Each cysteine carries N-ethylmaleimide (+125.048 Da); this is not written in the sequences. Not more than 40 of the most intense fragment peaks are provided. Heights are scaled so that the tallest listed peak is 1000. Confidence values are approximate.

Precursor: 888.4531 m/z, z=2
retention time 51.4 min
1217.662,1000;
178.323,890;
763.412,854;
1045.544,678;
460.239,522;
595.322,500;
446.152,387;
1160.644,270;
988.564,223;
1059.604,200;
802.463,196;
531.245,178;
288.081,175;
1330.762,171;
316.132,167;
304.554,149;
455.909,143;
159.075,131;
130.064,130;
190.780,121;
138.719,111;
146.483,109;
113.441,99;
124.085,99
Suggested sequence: SADGDIGTASVTLKPTDK
Reliability: probable, 90%
Other possibilities: n/a
PTMs: none
Molecular formula: C74H126N20O30
Calculated mass: 1774.8949 Da
Mass error: -1.8 ppm
Bond coverage: 8 of 17
Neutral mass: 1774.892 Da
Residues the ladder does not order: S1-A2, D3-D5, S10-V11, T12-K14, P15-K18
Labelled peaks: 159.08 b2, 288.08 internal DGD, 446.15 b5, 460.24 y4, 802.46 y7, 988.56 y9, 1059.60 y10, 1160.64 y11, 1217.66 y12, 1330.76 y13

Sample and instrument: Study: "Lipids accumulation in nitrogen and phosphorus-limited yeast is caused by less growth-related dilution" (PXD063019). Organisms in this study: Yarrowia lipolytica and Rhodotorula toruloides. Experimental condition: strain: IFO0880; material: cells; method: label-free data-dependent acquisition, Orbitrap Fusion Lumos. The protease here was trypsin. Fragmentation was done with HCD.